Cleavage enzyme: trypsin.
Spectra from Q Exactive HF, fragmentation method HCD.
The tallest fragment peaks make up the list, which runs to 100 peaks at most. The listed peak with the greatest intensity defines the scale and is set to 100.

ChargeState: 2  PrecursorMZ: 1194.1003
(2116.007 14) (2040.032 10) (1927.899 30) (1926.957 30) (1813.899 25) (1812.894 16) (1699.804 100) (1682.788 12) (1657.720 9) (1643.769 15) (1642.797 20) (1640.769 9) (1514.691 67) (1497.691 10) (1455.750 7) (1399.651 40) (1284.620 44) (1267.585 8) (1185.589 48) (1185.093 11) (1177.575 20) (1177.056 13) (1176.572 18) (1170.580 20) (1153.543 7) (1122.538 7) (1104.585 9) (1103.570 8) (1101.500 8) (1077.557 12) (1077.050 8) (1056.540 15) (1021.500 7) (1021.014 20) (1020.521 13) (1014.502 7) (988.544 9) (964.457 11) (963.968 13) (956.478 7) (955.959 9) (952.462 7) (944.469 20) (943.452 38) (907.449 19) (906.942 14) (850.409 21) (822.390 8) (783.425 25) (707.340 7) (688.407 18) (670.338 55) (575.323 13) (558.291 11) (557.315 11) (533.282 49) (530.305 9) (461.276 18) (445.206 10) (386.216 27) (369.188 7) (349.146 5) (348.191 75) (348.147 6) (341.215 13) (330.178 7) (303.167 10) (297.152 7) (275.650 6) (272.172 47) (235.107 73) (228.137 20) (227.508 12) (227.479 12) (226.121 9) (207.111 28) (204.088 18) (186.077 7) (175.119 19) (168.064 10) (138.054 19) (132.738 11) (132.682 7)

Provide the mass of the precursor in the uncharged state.
2386.186 Da; that is (m/z − 1.00728) times 2.

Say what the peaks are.
175.119 [y1 +R]; 272.172 [y2 +P]; 386.216 [y3 +N]; 533.282 [y4 +F]; 670.338 [y5 +H]; 783.425 [y6 +L]; 943.452 [y7 +C(cam)]; 1056.540 [y8 +L]; 1170.580 [y9 +N]; 1284.620 [y10 +N]; 1399.651 [y11 +D]; 1514.691 [y12 +D]; 1642.797 [y13 +K]; 1699.804 [y14 +G]; 850.409 [y14^2]; 1812.894 [y15 +L]; 906.942 [y15^2]; 1926.957 [y16 +N]; 963.968 [y16^2]; 2040.032 [y17 +L]; 1020.521 [y17^2]; 1077.050 [y18^2 +L]; 235.107 [b2 +SF]; 348.191 [b3 +L]; 461.276 [b4 +L]; 575.323 [b5 +N]; 688.407 [b6 +L]; 988.544 [b9 +GKD]; 1103.570 [b10 +D]; 2116.007 [b18]; 369.188 [y3-NH3]; 1153.543 [y9-NH3]; 1267.585 [y10-NH3]; 1682.788 [y14-NH3]; 330.178 [b3-H2O]; 557.315 [b5-H2O]; 558.291 [b5-NH3]; 207.111 [a2]; 1185.093 [precursor-H2O^2]; 1185.589 [precursor-NH3^2]; 228.137 [LN internal]; 341.215 [LLN internal]; 907.449 [y15^2 13C]; 1021.014 [y17^2 13C]; 1077.557 [y18^2 13C]; 1813.899 [y15 13C]

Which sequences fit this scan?
1. SFLLNLGKDDNNLC(cam)LHFNPR (confidence 0.99)

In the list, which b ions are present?
b2, b3, b4, b5, b6, b9, b10 and b18.

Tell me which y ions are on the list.
y1, y2, y3, y4, y5, y6, y7, y8, y9, y10, y11, y12, y13, y14, y15, y16, y17 and y18.

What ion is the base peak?
At m/z 1699.804: y14, corresponding to the last 14 residues (GKDDNNLCLHFNPR), charge 1+.